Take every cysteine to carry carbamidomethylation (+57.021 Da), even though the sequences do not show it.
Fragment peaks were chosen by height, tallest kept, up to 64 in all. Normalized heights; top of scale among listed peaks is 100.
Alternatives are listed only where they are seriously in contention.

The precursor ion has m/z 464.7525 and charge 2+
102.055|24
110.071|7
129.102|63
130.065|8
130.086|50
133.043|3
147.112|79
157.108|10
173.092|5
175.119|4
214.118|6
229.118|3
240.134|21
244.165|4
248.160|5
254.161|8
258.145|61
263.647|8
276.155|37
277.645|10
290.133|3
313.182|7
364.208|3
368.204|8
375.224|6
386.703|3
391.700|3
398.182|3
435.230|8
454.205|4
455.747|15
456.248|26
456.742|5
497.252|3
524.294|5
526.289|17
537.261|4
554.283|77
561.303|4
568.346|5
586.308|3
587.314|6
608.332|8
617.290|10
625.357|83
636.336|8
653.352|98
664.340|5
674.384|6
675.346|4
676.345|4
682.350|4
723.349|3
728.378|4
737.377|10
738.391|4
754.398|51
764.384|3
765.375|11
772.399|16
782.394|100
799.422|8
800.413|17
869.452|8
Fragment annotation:
* 147.112 = y1 +K
* 276.155 = y2 +E
* 375.224 = y3 +V
* 561.303 = y4 +W
* 675.346 = y6 +GG
* 772.399 = y7 +P
* 386.703 = y7(2+)
* 254.161 = b2 +RP
* 368.204 = b4 +GG
* 554.283 = b5 +W
* 277.645 = b5(2+)
* 653.352 = b6 +V
* 782.394 = b7 +E
* 391.700 = b7(2+)
* 129.102 = y1-H2O
* 130.086 = y1-NH3
* 258.145 = y2-H2O
* 537.261 = b5-NH3
* 764.384 = b7-H2O
* 526.289 = a5
* 625.357 = a6
* 754.398 = a7
* 455.747 = prec-H2O(2+)
* 229.118 = int. VE
* 398.182 = int. PGGW
* 497.252 = int. PGGWV
* 102.055 = imm(E)
Leading candidate: RPGGWVEK (0.99)
Formula: C42H65N13O11
Theoretical neutral mass: 927.4926 Da
Matched intensity: 76%

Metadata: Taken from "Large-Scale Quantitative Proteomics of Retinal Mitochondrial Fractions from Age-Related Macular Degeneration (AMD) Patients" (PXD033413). Sample from Homo sapiens. Enzymatic digestion was performed using trypsin. Data were collected on Orbitrap Fusion Lumos.